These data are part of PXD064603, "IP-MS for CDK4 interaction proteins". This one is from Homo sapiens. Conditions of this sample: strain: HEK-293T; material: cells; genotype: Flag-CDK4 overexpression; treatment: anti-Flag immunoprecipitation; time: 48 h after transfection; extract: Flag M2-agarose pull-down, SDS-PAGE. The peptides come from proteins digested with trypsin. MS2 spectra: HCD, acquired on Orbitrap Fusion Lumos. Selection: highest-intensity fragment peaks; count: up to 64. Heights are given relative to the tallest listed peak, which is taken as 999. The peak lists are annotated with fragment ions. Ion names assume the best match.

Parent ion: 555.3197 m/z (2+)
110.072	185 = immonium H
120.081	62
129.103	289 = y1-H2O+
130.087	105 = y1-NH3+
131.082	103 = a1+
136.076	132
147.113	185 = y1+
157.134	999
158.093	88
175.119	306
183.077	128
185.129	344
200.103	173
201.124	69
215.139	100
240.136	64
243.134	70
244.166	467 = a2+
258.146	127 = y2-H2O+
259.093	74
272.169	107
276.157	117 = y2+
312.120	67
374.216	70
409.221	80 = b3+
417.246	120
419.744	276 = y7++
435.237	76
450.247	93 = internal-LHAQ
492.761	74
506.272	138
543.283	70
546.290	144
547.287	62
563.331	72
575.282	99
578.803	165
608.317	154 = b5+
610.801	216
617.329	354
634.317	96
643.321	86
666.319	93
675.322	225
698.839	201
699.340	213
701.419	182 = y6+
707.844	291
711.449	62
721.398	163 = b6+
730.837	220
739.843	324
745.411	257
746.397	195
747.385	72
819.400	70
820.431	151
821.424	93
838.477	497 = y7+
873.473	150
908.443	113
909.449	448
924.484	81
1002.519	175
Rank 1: [Carbamidomethyl]-TLHAQIIEK - 0.55